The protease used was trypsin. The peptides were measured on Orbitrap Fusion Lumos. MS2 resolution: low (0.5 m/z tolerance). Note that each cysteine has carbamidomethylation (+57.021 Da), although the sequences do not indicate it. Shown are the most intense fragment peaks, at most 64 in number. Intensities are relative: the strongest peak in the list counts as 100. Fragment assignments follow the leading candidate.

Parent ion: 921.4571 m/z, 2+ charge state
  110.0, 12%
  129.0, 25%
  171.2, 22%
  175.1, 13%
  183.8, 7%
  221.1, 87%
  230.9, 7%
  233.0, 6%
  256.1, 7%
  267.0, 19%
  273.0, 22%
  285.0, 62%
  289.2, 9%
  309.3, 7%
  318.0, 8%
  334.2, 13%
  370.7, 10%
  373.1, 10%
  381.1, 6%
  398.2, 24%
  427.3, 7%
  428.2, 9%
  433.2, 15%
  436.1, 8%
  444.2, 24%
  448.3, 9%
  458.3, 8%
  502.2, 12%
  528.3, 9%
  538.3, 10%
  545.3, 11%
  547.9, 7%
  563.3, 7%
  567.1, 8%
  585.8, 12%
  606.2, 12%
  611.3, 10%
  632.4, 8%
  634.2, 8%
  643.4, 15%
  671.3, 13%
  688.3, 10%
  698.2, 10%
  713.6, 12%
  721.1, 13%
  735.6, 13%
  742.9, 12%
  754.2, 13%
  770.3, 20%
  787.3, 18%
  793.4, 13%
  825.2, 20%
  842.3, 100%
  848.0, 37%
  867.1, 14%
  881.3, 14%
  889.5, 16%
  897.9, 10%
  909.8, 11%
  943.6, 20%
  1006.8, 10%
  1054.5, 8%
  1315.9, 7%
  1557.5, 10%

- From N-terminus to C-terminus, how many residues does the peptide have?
  It has 16 residues.

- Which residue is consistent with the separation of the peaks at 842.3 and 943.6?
  The interval measures 101.3 and matches threonine (T), residue mass 101.0.

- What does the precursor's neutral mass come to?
  Result 1840.900 Da; calc: (m/z − 1.00728) × 2.

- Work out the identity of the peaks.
  175.1 -> y1 +R, 444.2 -> y4 +PTA, 545.3 -> y5 +T, 632.4 -> y6 +S, 842.3 -> y8 +PL, 943.6 -> y9 +T, 1315.9 -> y12 +KDE, 1557.5 -> y14 +IE, 848.0 -> y15 2+ +H, 285.0 -> b2 +M(+15.99)H, 398.2 -> b3 +I, 770.3 -> b6 +EKD, 427.3 -> y4-NH3, 1054.5 -> y10-H2O, 267.0 -> b2-H2O, 381.1 -> b3-NH3, 881.3 -> b7-H2O, 110.0 -> Imm-H

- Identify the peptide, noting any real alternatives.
  M(+15.99)HIEKDETPLSTPTAR (firm)

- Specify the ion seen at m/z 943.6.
  m/z 943.6 is identified as y9, representing the last 9 residues (TPLSTPTAR), charge 1+.

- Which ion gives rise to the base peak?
  The signal at m/z 842.3 is annotated y8: the last 8 residues (PLSTPTAR), charge 1+.

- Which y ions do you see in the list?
  y1, y4, y5, y6, y8, y9, y12, y14 and y15.